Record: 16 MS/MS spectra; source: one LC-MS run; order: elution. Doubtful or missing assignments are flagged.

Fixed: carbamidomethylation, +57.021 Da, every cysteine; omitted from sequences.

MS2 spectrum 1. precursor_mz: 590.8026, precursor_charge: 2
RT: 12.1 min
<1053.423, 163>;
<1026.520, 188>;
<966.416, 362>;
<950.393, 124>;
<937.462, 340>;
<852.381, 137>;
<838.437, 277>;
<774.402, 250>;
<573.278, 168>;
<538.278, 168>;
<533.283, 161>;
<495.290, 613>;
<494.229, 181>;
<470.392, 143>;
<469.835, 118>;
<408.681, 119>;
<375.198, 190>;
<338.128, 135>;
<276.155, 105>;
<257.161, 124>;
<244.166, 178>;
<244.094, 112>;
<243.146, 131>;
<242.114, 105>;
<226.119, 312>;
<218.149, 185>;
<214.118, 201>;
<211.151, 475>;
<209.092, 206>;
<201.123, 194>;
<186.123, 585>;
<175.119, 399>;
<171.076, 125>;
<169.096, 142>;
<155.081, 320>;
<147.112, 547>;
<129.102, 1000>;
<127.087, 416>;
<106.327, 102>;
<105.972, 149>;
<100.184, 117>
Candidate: GPSTSQQPPGPK (confidence 0.85)
Fragment assignments:
127.09 a2
129.10 y1-H2O
147.11 y1
155.08 b2
214.12 a3
242.11 b3
244.17 y2
495.29 y5
838.44 y8
1026.52 y10

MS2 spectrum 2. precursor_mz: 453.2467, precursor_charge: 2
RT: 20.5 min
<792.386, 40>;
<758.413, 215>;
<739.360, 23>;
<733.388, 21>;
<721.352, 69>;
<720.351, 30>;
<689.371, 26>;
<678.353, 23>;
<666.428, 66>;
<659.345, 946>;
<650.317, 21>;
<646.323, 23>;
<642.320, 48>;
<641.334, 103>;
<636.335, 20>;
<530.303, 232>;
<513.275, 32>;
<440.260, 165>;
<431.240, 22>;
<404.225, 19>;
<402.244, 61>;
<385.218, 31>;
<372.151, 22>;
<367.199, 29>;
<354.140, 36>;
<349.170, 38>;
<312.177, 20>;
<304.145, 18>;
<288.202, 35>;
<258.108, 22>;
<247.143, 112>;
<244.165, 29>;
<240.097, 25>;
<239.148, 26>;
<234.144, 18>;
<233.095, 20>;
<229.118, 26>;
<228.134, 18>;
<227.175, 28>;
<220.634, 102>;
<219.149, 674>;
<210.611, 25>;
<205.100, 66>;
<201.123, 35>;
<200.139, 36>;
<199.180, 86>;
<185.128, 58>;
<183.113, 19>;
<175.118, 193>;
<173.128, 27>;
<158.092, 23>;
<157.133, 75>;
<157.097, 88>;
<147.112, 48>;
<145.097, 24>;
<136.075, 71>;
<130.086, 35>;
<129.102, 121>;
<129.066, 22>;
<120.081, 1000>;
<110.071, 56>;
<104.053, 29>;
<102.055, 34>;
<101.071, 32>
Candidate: IAAAMVSDK (confidence 0.65)
Fragment assignments:
104.05 imm M
129.10 y1-H2O
130.09 y1-NH3
147.11 y1
157.13 a2
185.13 b2
349.17 y3
650.32 y6
721.35 y7
792.39 y8

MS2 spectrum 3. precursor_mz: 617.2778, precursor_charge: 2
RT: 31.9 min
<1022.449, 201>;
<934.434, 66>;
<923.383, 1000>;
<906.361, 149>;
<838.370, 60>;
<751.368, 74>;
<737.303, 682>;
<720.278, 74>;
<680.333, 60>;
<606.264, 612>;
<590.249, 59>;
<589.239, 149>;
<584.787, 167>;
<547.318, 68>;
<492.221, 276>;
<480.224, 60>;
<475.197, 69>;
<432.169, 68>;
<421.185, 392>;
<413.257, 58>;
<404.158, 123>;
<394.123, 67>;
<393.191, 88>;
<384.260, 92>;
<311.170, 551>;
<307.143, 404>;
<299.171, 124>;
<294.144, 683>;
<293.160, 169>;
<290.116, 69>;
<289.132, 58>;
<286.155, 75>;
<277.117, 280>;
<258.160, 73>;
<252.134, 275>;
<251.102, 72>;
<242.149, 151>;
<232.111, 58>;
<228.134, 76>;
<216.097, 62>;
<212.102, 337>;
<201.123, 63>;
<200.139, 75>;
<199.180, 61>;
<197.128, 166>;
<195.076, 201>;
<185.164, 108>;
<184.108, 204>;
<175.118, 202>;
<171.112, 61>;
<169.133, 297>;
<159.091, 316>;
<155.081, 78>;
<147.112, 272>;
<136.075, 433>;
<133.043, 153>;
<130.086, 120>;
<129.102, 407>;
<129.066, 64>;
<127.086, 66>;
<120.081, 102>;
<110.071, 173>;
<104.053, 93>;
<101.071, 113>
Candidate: not identified

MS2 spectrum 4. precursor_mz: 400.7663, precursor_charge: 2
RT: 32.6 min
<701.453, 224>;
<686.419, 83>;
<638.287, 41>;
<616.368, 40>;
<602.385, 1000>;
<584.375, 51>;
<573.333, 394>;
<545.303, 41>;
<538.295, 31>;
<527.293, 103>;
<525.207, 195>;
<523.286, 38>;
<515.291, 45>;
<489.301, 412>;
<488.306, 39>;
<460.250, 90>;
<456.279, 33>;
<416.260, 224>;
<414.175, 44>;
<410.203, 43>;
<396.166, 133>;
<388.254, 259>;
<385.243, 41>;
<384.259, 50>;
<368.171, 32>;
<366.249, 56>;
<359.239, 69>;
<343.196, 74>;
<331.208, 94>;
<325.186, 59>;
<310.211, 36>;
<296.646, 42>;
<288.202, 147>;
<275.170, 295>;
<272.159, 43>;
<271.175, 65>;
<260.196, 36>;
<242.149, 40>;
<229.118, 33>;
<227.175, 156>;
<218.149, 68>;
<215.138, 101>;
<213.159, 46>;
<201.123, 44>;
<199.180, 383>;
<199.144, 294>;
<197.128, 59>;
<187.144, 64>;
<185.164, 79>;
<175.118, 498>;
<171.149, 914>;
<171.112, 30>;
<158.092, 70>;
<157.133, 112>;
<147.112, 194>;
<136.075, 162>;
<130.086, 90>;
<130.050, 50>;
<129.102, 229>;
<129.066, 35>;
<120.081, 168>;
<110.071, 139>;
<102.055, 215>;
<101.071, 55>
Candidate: VVITLGAK (confidence 0.99)
Fragment assignments:
101.07 int GA-CO
129.07 int GA
129.10 y1-H2O
130.09 y1-NH3
147.11 y1
171.11 int LG
171.15 a2
185.16 int VI-CO
187.14 int IT-CO
197.13 int IT-H2O
199.14 b2
201.12 y2-NH3
213.16 int VI
215.14 int IT
218.15 y2
242.15 int LGA
272.16 int TLG
275.17 y3
343.20 int TLGA
385.24 int ITLG
388.25 y4
489.30 y5
584.38 y6-H2O
602.39 y6
701.45 y7

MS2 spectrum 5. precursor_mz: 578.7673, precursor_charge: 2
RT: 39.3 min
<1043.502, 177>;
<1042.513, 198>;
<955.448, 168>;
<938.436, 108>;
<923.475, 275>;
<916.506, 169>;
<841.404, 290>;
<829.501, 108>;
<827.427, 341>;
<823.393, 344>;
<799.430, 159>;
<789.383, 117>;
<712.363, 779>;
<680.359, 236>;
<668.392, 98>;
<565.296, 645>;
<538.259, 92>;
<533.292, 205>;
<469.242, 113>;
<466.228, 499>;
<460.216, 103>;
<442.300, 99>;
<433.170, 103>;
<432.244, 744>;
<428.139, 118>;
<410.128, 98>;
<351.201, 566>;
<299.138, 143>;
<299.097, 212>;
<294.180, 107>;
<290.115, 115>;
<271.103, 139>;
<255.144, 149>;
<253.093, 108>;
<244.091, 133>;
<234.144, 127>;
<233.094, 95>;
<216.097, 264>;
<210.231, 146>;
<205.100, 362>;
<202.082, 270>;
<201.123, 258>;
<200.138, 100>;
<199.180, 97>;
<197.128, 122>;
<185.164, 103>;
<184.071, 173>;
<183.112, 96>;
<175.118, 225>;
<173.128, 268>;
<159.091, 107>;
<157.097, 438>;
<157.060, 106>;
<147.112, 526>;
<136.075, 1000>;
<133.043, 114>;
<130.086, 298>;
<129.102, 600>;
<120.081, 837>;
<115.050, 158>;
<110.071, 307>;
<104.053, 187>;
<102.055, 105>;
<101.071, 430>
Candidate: unknown

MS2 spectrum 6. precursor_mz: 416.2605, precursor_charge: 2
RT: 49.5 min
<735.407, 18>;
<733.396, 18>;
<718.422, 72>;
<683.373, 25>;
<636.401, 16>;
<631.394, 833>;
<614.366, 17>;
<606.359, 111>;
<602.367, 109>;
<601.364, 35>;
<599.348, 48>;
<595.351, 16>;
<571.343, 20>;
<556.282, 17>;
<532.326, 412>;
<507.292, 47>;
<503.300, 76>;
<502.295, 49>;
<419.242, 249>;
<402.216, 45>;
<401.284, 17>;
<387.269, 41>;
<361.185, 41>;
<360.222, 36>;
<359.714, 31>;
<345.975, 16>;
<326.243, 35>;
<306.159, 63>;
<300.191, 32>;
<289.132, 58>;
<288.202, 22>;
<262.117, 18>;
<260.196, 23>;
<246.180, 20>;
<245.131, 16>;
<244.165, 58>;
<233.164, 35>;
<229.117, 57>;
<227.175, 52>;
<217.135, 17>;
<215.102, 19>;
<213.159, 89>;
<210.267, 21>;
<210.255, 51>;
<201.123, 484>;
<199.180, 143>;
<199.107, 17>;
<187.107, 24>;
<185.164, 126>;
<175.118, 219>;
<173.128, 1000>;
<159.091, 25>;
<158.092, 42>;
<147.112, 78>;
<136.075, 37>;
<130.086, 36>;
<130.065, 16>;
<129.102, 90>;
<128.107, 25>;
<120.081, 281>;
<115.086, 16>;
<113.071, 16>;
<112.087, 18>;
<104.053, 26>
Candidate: SIVLLMR (confidence 0.85)
Fragment assignments:
104.05 imm M
112.09 imm R-NH3
158.09 y1-NH3
173.13 a2
175.12 y1
185.16 int IV-CO
199.18 int LL-CO
201.12 b2
213.16 int IV
217.14 int LM-CO
227.18 int LL
245.13 int LM
289.13 y2-NH3
300.19 b3
306.16 y2
326.24 int IVL
402.22 y3-NH3
419.24 y3
532.33 y4
614.37 y5-NH3
631.39 y5

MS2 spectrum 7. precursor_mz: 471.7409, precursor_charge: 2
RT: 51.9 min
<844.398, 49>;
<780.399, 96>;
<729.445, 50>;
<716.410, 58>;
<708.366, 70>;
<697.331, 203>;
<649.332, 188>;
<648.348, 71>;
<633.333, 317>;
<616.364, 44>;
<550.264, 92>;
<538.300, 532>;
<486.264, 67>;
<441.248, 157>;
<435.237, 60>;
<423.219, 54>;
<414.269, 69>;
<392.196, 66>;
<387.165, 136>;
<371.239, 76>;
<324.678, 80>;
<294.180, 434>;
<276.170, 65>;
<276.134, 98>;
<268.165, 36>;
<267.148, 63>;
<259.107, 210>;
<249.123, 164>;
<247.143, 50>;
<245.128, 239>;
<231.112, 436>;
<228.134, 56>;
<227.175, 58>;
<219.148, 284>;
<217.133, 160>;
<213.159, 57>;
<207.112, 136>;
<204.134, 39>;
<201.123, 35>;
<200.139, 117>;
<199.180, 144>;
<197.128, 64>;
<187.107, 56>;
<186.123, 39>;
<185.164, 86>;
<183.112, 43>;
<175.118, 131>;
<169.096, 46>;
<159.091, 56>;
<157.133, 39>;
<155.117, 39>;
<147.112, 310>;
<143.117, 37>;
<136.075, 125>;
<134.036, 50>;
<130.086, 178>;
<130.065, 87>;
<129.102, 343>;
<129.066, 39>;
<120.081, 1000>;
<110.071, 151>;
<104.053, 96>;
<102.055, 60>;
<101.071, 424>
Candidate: EFQPFFK (confidence 0.85)
Fragment assignments:
101.07 imm Q
102.06 a1
120.08 imm F
129.10 y1-H2O
130.09 y1-NH3
147.11 y1
249.12 a2
259.11 b2-H2O
276.17 y2-H2O
294.18 y2
387.17 b3-H2O
392.20 int PFF
441.25 y3
538.30 y4
649.33 y5-NH3

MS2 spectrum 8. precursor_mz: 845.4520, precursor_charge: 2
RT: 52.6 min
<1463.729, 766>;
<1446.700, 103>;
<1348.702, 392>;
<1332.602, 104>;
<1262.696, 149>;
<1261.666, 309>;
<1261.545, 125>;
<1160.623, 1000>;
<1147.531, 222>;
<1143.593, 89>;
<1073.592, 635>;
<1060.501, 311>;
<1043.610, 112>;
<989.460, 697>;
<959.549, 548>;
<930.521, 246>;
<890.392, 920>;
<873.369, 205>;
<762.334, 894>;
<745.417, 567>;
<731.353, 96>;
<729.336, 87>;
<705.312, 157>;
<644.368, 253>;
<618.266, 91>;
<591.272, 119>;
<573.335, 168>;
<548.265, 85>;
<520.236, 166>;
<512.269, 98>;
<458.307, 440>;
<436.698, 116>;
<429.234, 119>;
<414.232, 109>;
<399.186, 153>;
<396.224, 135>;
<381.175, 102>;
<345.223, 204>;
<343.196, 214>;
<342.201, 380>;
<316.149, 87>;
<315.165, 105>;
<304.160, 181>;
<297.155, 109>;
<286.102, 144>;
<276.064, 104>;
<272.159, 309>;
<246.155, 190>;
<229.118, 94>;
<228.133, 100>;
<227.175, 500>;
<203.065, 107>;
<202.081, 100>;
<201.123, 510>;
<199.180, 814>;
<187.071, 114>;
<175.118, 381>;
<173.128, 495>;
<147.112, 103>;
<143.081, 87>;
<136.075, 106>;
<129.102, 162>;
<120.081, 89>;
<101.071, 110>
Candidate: unassigned

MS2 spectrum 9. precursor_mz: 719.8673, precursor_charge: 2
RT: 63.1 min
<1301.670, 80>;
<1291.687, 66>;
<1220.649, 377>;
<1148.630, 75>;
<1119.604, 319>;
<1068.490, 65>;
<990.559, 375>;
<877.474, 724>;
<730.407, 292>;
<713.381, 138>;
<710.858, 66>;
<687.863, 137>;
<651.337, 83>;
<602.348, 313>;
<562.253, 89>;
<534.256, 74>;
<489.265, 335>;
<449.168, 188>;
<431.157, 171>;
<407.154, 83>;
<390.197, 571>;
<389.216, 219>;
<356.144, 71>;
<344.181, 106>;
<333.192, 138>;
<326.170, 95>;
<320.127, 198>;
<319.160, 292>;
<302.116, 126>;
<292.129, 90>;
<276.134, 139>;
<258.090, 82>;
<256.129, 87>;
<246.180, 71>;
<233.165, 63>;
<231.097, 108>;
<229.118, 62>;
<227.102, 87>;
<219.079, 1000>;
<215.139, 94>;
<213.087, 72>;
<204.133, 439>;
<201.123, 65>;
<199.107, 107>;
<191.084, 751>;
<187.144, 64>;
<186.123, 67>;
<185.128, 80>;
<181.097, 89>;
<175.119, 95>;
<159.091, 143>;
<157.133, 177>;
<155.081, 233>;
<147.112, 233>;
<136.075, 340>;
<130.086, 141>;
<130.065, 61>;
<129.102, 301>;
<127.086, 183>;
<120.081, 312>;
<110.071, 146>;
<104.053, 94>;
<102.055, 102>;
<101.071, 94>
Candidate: no reliable match

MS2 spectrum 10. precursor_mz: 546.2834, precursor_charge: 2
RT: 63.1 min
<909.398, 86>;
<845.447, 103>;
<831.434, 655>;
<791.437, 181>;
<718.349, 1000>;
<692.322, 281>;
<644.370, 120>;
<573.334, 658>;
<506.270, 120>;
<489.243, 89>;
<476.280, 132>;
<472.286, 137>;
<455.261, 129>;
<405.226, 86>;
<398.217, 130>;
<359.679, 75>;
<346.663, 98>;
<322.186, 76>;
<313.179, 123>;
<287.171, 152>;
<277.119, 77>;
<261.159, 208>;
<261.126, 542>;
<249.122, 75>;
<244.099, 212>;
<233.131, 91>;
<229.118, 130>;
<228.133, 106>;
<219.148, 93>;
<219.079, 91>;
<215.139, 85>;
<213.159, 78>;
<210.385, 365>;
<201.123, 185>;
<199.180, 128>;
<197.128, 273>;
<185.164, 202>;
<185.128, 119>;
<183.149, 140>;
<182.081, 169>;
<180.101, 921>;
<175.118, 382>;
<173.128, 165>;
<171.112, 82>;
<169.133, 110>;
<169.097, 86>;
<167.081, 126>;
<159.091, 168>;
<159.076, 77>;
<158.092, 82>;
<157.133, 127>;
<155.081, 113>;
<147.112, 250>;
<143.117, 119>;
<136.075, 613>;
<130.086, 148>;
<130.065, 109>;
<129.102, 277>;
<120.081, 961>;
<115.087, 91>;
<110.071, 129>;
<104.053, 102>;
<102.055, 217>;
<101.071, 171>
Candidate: unassigned

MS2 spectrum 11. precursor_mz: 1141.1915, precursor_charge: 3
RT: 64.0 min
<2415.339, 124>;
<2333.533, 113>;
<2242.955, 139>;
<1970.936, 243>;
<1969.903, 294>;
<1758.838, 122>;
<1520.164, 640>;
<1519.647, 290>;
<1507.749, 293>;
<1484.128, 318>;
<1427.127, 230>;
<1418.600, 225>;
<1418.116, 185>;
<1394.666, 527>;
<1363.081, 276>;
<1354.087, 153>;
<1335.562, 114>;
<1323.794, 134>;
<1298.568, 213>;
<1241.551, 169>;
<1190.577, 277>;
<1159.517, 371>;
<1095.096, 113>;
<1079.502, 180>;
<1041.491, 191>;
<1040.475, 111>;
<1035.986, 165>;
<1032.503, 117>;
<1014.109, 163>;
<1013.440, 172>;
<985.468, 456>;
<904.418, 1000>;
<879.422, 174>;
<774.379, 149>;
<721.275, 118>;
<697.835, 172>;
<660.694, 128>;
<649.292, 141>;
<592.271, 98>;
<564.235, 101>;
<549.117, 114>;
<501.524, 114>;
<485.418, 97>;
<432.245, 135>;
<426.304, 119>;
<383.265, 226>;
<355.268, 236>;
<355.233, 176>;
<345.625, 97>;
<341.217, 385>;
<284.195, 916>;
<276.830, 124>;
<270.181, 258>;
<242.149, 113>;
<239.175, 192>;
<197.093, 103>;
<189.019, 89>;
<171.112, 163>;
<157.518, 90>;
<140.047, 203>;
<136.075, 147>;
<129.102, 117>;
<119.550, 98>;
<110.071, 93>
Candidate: unidentified

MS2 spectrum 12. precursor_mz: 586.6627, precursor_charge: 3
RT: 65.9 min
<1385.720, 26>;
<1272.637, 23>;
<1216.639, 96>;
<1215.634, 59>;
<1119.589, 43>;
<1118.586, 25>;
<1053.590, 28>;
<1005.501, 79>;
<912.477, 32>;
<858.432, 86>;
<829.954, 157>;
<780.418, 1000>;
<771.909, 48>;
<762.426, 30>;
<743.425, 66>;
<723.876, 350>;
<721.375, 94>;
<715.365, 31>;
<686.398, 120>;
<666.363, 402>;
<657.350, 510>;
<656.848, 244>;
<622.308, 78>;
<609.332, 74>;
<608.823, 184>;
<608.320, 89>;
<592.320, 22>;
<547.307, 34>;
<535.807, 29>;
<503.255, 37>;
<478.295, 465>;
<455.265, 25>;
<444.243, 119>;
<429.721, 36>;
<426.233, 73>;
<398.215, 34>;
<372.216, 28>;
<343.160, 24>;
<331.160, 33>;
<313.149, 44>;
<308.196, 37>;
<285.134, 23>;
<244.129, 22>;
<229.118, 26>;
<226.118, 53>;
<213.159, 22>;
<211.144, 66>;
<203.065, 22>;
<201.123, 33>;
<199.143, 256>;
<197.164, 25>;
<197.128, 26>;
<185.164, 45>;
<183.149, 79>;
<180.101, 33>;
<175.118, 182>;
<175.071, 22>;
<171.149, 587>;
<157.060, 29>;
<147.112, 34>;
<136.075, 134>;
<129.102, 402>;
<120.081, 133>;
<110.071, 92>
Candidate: unidentified
Several fragments fit a peptide of similar m/z: SDKLPPIFHVNWFR (3+, m/z 585.98): y1 175.12, b2 203.07, b3 331.16, b4 444.24, y4 622.31, y5 721.38, y6 858.43, y7 1005.50, y8 1118.59, y9 1215.63

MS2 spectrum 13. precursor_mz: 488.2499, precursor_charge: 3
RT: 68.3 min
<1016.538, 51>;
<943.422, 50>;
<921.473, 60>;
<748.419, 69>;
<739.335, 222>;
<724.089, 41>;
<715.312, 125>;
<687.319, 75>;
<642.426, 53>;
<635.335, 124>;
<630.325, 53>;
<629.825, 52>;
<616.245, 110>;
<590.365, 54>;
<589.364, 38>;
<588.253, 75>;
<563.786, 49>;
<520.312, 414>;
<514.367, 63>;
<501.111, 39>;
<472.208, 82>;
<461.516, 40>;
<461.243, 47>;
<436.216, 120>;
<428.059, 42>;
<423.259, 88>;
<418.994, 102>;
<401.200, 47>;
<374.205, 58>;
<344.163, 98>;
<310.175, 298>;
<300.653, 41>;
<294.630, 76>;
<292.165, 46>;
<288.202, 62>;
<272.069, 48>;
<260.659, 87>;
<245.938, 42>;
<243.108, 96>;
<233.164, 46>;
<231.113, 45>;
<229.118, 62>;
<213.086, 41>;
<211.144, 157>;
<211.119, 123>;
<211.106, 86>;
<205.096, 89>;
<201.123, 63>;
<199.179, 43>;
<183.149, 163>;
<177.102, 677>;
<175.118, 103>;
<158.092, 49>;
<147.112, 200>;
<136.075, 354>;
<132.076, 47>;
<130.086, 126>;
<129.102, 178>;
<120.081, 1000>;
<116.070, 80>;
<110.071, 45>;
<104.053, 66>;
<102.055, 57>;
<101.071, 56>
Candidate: none found

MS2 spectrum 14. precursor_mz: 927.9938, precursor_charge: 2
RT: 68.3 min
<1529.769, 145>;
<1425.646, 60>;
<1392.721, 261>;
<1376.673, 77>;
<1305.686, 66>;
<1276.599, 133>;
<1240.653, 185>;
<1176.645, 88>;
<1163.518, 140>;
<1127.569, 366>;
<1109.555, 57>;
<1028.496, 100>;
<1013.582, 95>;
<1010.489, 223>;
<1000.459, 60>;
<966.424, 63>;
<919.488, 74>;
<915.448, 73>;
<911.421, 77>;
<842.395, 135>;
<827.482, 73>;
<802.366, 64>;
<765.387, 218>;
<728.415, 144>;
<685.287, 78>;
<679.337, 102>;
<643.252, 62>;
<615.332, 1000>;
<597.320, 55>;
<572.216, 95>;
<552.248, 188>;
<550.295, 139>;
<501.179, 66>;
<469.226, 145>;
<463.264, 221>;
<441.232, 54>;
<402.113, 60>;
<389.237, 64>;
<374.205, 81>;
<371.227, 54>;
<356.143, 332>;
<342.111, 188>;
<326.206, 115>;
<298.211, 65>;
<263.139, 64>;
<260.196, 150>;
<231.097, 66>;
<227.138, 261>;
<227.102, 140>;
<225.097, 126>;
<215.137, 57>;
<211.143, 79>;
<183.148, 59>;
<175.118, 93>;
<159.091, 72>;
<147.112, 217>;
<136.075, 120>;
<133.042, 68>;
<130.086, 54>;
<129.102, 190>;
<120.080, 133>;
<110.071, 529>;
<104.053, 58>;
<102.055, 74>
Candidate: unknown

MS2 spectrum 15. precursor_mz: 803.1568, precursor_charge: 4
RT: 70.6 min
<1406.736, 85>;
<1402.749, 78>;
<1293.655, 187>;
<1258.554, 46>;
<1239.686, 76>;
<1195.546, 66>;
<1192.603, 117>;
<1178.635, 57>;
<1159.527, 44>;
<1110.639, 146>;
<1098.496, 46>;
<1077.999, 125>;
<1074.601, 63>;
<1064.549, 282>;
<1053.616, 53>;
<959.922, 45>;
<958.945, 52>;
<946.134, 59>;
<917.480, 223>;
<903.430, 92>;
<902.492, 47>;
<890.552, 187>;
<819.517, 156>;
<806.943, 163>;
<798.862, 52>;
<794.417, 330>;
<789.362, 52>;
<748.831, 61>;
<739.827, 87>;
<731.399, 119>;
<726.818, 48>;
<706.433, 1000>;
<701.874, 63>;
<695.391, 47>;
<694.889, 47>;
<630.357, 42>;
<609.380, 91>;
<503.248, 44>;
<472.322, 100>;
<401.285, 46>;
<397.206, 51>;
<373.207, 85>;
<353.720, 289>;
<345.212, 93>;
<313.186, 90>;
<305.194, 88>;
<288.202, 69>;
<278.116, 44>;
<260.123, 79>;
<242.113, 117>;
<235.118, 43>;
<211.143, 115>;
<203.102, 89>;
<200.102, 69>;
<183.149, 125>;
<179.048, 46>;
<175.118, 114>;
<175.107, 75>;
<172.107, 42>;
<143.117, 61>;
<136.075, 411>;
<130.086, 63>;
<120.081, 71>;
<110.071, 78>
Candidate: no confident match

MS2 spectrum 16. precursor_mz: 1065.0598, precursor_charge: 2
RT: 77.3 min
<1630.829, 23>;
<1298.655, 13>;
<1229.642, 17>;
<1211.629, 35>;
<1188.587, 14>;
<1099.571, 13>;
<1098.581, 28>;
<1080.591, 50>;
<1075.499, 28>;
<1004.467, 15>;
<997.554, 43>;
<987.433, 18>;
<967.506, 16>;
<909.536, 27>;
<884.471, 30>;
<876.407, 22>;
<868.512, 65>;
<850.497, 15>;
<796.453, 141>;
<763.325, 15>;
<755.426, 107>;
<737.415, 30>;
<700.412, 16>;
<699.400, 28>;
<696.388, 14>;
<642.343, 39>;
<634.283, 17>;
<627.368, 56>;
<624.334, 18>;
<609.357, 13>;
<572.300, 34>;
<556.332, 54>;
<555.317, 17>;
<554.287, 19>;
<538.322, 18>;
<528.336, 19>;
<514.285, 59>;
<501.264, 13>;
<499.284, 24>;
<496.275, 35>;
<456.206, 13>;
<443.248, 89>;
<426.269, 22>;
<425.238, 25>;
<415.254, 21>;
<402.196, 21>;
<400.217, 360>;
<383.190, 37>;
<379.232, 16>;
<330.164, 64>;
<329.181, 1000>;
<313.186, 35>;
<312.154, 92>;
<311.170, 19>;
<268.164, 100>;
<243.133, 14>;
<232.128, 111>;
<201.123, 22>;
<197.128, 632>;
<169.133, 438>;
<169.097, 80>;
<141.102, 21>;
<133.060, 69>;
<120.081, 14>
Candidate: no peptide assigned

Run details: This sample is of Actinia fragacea origin. Sample details: material: nematocysts; extract: SDT buffer protein extract, trypsin digest. Proteolysis: trypsin. Recorded on Q Exactive HF.